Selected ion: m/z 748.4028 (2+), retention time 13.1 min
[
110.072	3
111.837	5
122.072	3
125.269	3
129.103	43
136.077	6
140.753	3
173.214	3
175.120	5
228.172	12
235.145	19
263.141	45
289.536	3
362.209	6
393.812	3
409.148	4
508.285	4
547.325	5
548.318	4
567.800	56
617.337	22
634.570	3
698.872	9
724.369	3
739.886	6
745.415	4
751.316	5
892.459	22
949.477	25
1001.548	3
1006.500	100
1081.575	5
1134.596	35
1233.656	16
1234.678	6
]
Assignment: VYVKGGPASEYVAR
Match probability: 0.99
Competing matches: none
PTMs: none | Theoretical neutral mass: 1494.7831 Da | Intensity explained: 79% | Cleavages seen: 9 of 13 | Protein: Protein tex (DEACI_0626, A0A8S0WX42) | Location: 274-287 | Neutral mass: 1494.791 Da | Order taken from the database: P7-A8, S9-E10, Y11-A13
Peak annotations: 1006.500 [y10] | 567.800 [y11(2+)] | 263.141 [b2] | 1134.596 [y11] | 949.477 [y9] | 617.337 [y12(2+)] | 892.459 [y8] | 235.145 [a2] | 1233.656 [y12] | 228.172 [int VK] | 698.872 [y13(2+)] | 362.209 [b3] | 136.077 [imm(Y)] | 739.886 [precursor-NH3(2+)] | 547.325 [b5] | 175.120 [y1] | 508.285 [y4] | 724.369 [y6]

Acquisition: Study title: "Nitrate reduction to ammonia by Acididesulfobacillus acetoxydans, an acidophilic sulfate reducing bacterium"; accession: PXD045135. Sample: Acididesulfobacillus acetoxydans. Sample details: strain: DSM 29876; material: cells; medium: anoxic basal medium with glycerol and yeast extract; time: mid-exponential phase; treatment: nitrate as electron acceptor (20 mM nitrate). Protease: trypsin. MS/MS on Orbitrap Exploris 480, fragmentation by HCD.